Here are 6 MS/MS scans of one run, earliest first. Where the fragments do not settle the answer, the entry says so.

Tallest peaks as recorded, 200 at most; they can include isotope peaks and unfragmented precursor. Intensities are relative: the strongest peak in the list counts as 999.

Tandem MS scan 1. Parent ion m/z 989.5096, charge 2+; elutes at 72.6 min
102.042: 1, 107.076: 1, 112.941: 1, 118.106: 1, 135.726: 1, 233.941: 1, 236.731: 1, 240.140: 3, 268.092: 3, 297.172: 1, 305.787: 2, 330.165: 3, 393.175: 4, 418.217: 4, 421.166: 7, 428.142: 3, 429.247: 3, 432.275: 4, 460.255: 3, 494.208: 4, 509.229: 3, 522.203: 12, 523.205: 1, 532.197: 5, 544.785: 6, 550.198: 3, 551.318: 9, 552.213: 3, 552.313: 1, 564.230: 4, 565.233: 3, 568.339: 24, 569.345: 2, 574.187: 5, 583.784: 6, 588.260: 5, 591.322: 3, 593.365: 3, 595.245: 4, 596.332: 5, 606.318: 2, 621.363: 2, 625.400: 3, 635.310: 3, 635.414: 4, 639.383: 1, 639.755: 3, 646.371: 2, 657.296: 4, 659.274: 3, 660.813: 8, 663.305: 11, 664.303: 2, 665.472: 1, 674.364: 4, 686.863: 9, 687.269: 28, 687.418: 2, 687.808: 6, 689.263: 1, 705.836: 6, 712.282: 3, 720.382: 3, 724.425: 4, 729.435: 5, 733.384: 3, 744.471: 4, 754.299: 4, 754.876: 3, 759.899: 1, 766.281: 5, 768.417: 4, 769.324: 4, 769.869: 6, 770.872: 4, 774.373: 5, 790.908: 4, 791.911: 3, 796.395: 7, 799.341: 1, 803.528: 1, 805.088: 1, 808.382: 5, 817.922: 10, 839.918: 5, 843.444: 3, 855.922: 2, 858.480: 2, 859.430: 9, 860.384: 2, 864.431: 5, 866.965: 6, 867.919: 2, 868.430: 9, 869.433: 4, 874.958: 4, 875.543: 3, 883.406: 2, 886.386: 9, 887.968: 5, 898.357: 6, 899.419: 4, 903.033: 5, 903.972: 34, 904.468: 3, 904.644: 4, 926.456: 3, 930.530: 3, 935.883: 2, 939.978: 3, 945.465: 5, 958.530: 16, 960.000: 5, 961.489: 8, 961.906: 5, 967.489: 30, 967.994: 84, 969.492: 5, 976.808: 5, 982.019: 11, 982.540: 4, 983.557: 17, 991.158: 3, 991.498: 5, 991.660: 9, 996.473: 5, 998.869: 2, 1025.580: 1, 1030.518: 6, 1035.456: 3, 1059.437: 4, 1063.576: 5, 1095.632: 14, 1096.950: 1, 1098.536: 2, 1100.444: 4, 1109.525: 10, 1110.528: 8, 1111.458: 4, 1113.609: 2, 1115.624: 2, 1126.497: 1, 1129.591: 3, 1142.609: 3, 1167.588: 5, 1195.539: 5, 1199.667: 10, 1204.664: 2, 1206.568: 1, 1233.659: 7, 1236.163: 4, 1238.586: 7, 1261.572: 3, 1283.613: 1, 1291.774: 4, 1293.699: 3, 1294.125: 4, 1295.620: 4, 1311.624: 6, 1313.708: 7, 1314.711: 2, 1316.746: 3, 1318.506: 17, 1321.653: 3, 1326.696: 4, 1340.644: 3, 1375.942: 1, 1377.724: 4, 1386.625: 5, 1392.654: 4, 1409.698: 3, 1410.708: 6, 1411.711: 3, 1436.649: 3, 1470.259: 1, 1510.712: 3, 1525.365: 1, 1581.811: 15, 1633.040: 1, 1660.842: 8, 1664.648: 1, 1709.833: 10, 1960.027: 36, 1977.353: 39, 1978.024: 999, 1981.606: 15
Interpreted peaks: precursor at 1978.024 | b6 at 687.269 | y5 at 568.339 | y14 at 1581.811 | y10 at 1095.632 | b16-NH3++ at 859.430 | y5-NH3 at 551.318 | b13++ at 705.836 | b13 at 1410.708 | b5-H2O at 532.197 | b9 at 996.473 | y12 at 1291.774 | b13-H2O at 1392.654 | y7 at 768.417 | y9 at 982.540 | y17++ at 939.978 | b13 isotope at 1411.711 | a6 at 659.274 | b12-H2O at 1321.653 | b5 at 550.198 | b8 at 883.406 | y5 isotope at 569.345 | y15++ at 855.922 | b16++ at 867.919 | y6 at 639.383
Candidate sequences:
1) VAPEEHPVLLTEAPLNPK and an aluminium ion in place of three protons (+23.958 Da), position not fixed by the fragments [about even, 40%]
2) another sequence or form [about even, 60%]

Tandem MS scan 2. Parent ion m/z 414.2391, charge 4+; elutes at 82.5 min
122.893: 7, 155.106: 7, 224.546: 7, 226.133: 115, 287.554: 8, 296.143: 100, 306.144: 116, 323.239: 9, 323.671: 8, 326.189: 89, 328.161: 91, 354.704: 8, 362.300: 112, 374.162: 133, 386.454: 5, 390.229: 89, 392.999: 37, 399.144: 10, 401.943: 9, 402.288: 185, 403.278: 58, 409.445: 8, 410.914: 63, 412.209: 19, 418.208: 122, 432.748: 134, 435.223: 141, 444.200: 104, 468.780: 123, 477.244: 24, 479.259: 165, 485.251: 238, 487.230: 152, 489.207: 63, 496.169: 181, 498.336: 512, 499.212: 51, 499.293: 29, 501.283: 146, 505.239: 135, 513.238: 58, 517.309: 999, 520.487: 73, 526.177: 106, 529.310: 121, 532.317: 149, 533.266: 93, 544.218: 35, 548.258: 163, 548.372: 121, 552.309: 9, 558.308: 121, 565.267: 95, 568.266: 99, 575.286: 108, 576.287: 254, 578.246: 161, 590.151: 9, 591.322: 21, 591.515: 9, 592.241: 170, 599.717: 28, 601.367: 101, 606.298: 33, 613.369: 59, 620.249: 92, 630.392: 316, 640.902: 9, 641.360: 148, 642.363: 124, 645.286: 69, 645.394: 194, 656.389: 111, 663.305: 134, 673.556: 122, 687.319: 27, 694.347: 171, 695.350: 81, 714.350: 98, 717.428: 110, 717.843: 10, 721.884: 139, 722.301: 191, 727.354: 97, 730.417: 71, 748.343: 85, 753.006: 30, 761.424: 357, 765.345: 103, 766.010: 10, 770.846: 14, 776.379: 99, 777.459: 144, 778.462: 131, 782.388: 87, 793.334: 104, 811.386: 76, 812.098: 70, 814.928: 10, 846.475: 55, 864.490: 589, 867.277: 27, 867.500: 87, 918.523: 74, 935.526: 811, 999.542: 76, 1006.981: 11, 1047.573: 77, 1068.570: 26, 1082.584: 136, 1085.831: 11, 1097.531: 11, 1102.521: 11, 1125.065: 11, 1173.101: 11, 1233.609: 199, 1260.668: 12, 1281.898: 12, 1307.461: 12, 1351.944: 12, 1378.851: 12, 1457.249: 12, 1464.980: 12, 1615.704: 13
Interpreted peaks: y4 at 517.309 | y8 at 935.526 | y7 at 864.490 | y5 at 630.392 | y6 at 777.459 | y9 at 1082.584 | y7++ at 432.748 | y6 isotope at 778.462 | FAS internal at 306.144 | y5-NH3 at 613.369 | y7-H2O at 846.475 | y4-H2O at 499.293 | b5-NH3 at 552.309
Candidate sequences:
1) VLNNKFASFIDKVR as its M+3 isotope [highly likely, 95%]

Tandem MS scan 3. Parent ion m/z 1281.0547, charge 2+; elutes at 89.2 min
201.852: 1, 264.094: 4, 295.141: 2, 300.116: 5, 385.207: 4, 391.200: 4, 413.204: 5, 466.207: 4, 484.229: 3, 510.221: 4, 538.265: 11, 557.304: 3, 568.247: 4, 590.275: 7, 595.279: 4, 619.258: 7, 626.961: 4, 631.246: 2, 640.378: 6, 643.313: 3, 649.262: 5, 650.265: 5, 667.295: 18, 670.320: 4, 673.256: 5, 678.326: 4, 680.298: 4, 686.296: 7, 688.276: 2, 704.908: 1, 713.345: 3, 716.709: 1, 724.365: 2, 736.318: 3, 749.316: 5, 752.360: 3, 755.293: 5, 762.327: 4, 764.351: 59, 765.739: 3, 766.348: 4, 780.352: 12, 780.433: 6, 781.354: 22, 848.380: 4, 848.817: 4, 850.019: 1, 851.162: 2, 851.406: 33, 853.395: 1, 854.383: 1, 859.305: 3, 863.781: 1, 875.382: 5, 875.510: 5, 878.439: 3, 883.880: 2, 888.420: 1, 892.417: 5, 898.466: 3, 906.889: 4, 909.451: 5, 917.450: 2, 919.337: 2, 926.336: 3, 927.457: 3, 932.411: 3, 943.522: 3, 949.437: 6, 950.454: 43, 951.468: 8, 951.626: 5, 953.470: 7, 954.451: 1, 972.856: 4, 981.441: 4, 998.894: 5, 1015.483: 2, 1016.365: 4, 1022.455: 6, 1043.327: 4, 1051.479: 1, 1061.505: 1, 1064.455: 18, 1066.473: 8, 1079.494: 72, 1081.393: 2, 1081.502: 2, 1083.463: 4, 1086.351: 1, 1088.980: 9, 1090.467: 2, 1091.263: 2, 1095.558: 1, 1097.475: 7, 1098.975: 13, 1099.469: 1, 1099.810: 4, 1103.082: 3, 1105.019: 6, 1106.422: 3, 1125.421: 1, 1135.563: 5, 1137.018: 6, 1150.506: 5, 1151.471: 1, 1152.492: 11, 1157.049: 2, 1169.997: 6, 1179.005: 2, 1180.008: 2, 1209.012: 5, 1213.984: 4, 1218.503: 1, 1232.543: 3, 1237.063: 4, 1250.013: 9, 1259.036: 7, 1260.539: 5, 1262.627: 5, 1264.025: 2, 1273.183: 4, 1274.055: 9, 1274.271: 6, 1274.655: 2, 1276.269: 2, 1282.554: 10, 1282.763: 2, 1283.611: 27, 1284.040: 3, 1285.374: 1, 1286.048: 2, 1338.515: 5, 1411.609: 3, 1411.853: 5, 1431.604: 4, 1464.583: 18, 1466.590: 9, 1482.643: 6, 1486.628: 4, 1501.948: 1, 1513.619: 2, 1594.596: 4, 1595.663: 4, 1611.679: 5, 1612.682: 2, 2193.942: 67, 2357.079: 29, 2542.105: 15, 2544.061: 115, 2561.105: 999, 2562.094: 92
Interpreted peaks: precursor at 2561.105 | precursor isotope at 2562.094 | y19 at 2193.942 | y6 at 764.351 | y5 at 667.295 | y9 at 1064.455 | b7 at 780.352 | y19++ at 1097.475 | y8 at 949.437 | y20-H2O++ at 1169.997 | b6-H2O at 649.262 | y7 at 892.417 | y7-NH3 at 875.382 | b6-H2O isotope at 650.265 | y13 at 1595.663 | a7 at 752.360 | y8-NH3 at 932.411 | y20++ at 1179.005
Candidate sequences:
1) GFYPSDISVEWESN(deam)GQPENNYK [highly likely, 85%]
2) another sequence or form [less likely, 15%]

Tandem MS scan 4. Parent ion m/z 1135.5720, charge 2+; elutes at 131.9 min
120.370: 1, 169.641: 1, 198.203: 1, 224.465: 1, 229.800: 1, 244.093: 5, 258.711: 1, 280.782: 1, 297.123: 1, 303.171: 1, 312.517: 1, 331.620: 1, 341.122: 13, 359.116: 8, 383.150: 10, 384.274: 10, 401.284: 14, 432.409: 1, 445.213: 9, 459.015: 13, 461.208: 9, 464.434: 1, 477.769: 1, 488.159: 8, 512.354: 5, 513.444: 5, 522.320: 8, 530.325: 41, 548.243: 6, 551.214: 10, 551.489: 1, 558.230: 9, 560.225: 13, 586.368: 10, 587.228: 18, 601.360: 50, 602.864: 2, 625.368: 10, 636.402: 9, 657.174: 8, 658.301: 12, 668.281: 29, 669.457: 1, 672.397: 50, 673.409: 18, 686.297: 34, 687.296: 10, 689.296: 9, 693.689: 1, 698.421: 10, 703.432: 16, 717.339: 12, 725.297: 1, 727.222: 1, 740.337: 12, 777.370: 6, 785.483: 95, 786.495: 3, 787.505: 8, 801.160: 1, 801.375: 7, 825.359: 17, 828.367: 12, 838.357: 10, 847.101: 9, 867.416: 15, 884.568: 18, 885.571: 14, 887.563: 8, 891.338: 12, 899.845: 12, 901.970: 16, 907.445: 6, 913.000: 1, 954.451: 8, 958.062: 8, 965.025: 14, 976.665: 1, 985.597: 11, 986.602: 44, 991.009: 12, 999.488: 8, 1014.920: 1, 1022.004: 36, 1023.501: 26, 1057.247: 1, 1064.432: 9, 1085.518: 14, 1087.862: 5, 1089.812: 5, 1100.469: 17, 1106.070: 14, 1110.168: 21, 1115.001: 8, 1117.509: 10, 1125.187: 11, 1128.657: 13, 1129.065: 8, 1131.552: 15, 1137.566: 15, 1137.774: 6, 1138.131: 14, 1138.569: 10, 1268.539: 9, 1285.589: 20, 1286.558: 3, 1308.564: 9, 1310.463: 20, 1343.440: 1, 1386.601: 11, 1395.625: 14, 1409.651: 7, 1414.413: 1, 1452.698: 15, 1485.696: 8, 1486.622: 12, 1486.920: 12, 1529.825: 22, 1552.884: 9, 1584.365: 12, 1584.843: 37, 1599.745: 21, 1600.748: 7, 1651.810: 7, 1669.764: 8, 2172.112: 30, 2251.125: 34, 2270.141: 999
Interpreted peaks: precursor at 2270.141 | y7 at 785.483 | y5 at 601.360 | y6 at 672.397 | y4 at 530.325 | y16 at 1584.843 | y20++ at 1022.004 | b6 at 686.297 | b6-H2O at 668.281 | b5 at 587.228 | y3 at 401.284 | a6 at 658.301 | b14 at 1386.601 | y9 at 985.597 | b6 isotope at 687.296 | EVGD(-h2o) internal at 383.150 | b13-NH3 at 1268.539 | b17 at 1669.764 | QDDE internal at 488.159 | QDD internal at 359.116 | b7-H2O at 725.297
Candidate sequences:
1) VQDDEVGD(-h2o)GTTSVTVLAAELLR [less likely, 10%]
2) VQDDEVGDGT(-h2o)TSVTVLAAELLR [less likely, 10%]
3) VQDDEVGDGTT(-h2o)SVTVLAAELLR [less likely, 10%]
4) VQDDEVGDGTTS(-h2o)VTVLAAELLR [less likely, 10%]
5) another sequence or form [about even, 60%]

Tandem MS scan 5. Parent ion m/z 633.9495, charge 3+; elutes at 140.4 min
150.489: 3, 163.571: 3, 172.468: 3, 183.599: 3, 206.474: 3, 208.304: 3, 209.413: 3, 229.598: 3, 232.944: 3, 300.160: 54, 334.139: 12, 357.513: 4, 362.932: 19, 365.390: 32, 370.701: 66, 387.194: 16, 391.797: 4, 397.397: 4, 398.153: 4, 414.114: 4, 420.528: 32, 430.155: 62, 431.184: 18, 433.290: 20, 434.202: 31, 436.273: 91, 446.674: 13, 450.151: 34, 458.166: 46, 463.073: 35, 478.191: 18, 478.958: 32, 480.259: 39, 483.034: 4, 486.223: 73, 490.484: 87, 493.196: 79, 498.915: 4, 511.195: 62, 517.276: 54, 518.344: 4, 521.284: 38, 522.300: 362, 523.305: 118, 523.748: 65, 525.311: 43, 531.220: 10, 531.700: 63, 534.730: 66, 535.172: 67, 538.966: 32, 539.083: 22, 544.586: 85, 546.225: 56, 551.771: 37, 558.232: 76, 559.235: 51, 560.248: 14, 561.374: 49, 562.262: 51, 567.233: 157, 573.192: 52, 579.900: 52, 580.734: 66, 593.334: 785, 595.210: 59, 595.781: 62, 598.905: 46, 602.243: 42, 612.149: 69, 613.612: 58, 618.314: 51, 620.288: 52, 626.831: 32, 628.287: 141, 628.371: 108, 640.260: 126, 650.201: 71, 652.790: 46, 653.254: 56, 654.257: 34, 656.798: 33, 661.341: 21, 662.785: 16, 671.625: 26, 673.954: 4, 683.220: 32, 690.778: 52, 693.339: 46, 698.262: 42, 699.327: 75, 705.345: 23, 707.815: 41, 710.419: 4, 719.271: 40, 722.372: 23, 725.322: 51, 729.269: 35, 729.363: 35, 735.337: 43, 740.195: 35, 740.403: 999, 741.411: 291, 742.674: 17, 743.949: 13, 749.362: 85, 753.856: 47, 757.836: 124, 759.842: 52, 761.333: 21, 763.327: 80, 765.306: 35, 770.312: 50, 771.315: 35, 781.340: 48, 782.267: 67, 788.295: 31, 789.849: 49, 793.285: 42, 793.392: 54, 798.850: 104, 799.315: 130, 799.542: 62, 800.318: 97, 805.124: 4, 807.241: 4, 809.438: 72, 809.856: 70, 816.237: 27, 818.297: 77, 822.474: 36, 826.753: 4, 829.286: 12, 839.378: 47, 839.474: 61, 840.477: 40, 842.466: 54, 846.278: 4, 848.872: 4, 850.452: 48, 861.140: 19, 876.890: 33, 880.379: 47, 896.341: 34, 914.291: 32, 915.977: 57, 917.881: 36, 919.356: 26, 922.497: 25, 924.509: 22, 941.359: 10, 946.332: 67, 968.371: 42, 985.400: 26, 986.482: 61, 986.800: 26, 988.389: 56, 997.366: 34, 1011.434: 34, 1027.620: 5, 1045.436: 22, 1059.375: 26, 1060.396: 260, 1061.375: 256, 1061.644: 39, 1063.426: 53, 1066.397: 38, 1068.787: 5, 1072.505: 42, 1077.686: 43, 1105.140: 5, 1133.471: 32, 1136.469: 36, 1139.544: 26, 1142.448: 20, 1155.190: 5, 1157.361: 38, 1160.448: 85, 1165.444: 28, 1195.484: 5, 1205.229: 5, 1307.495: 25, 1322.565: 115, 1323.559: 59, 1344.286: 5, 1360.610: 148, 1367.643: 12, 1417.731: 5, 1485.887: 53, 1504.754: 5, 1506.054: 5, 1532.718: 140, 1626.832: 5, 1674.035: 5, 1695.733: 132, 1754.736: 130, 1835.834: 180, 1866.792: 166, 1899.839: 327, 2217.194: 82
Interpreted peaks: y6 at 740.403 | y5 at 593.334 | y4 at 522.300 | precursor at 1899.839 | y6 isotope at 741.411 | b9 at 1061.375 | precursor-NH3+++ at 628.287 | y14 at 1695.733 | b7 at 799.315 | y4 isotope at 523.305 | y13++ at 798.850 | b7 isotope at 800.318 | b10 at 1160.448 | y6++ at 370.701 | y7 at 839.474 | y13-H2O++ at 789.849 | y14-H2O++ at 839.378 | y7 isotope at 840.477 | a7 at 771.315 | b8-H2O at 896.341 | y15++ at 876.890 | b6-NH3 at 683.220 | b11 at 1307.495 | b10-H2O at 1142.448
Candidate sequences:
1) FGVEQDVDM(ox)VFASFIR plus an aluminium ion in place of three protons (+23.958 Da), site not determined [about even, 40%]
2) another sequence or form [about even, 60%]

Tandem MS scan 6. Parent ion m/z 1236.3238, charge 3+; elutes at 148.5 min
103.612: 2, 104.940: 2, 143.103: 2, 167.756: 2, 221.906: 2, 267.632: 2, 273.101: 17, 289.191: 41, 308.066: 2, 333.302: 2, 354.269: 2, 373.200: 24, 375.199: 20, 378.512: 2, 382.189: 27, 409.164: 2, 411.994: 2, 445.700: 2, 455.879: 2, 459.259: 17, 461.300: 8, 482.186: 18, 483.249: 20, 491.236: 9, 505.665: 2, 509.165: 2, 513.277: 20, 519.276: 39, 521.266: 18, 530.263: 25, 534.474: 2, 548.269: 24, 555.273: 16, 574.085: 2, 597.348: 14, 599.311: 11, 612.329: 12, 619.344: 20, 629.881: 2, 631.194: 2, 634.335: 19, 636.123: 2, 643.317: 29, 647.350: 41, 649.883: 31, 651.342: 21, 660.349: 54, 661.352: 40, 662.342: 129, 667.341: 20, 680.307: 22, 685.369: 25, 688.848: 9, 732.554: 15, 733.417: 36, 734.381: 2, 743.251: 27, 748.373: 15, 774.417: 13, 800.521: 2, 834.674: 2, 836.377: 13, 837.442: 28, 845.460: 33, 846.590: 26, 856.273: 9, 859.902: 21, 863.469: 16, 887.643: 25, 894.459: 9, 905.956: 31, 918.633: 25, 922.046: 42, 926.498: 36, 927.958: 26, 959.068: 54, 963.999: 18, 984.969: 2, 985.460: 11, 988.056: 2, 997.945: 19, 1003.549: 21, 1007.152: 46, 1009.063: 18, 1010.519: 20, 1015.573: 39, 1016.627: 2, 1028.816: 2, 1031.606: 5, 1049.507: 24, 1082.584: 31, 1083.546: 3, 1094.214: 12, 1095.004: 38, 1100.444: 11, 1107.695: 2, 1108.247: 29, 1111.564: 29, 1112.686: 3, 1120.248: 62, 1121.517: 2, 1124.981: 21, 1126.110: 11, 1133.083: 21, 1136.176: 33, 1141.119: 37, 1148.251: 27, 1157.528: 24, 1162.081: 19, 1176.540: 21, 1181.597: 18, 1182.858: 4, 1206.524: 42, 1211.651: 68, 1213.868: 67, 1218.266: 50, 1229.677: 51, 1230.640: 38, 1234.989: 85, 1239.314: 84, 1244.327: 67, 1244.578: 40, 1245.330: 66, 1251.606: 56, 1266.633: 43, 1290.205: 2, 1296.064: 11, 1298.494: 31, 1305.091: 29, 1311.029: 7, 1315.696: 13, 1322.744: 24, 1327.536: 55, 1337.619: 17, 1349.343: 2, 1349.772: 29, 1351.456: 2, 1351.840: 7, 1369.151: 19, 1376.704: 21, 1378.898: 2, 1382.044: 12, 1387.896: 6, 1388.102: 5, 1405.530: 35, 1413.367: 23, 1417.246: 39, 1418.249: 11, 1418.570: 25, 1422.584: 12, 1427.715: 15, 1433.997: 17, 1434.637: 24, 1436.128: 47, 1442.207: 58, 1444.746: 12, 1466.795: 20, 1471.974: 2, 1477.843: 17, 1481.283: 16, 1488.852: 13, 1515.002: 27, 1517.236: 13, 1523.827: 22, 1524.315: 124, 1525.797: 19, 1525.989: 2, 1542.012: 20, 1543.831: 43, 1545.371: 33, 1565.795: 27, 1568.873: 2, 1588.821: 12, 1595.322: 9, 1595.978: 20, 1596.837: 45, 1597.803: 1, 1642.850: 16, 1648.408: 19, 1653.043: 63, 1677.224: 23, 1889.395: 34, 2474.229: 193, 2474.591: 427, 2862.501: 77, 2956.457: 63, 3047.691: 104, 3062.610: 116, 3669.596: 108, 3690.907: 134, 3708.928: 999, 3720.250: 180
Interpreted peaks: b27 at 2862.501 | y5 at 519.276 | y10 at 1015.573 | precursor-NH3+++ at 1230.640 | b9 at 926.498 | y8 at 845.460 | b20++ at 1082.584 | b13 at 1349.772 | b8-H2O at 837.442 | b5-H2O at 530.263 | b5 at 548.269 | y29++ at 1523.827 | y19++ at 1010.519 | y28-NH3++ at 1466.795 | y15-H2O at 1525.797 | b19++ at 1009.063 | b11++ at 597.348 | y13 at 1315.696
Candidate sequences:
1) FELTGIPPAPR(me)GVPQIEVTFDIDANGILNVSAVDK [less likely, 30%]
2) another sequence or form [more likely than not, 70%]

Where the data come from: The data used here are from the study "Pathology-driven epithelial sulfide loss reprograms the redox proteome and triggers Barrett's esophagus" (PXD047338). Source organism: Homo sapiens. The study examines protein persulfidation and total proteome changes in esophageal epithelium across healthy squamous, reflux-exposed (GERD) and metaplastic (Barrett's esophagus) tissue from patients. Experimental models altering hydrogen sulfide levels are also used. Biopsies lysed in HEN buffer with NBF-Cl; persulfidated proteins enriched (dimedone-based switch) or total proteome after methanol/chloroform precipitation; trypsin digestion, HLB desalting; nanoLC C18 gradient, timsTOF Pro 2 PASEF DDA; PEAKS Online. Sample conditions: material: esophageal biopsy. Digestion: trypsin. Note that the instrument was timsTOF Pro 2.